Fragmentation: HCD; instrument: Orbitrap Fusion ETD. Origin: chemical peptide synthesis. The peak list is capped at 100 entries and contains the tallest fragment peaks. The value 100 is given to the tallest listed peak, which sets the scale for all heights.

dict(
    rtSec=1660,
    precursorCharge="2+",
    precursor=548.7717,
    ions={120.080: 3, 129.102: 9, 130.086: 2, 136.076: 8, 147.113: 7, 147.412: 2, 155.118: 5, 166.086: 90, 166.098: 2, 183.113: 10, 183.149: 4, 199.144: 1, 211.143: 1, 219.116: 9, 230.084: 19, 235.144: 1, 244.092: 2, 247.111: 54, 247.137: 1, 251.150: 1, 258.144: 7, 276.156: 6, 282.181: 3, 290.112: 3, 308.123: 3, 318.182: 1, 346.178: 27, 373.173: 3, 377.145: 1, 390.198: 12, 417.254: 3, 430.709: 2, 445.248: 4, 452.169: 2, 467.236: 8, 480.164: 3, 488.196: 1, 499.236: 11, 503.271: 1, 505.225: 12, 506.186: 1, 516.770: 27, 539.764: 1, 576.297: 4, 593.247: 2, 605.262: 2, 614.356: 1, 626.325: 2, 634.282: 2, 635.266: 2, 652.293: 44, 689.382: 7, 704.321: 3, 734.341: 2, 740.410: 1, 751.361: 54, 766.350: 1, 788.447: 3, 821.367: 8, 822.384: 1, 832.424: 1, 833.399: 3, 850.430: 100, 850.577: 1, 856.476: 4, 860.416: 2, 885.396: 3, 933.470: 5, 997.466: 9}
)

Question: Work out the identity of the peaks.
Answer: y7 850.43 | y6 751.36 | b2 247.11 | y5 652.29 | p-CH4SO 2+ 516.77 | b3 346.18 | y4 505.23 | y3 390.20 | y8 2+ 499.24 | b2-CH4SO 183.11 | y8 997.47 | y1-H2O 129.10 | a2 219.12 | y8-CH4SO 2+ 467.24 | y1 147.11 | y2-H2O 258.14 | y2 276.16 | y8-CH4SO 933.47 | b4 445.25 | y3-NH3 373.17 | imm. F 120.08 | y7-NH3 833.40 | b3-CH4SO 282.18 | a4 417.25 | y5-NH3 635.27 | y1-NH3 130.09 | y6-NH3 734.34 | y5-H2O 634.28 | int. NE 244.09 | a3 318.18 | y4-NH3 488.20 | int. VV 199.14 | y7-H2O 832.42 | int. FDNE 506.19 | int. FDN 377.15 | p-H2O 2+ 539.76

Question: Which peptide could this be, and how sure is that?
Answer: VM[Oxidation]VVFDNEK (almost certain)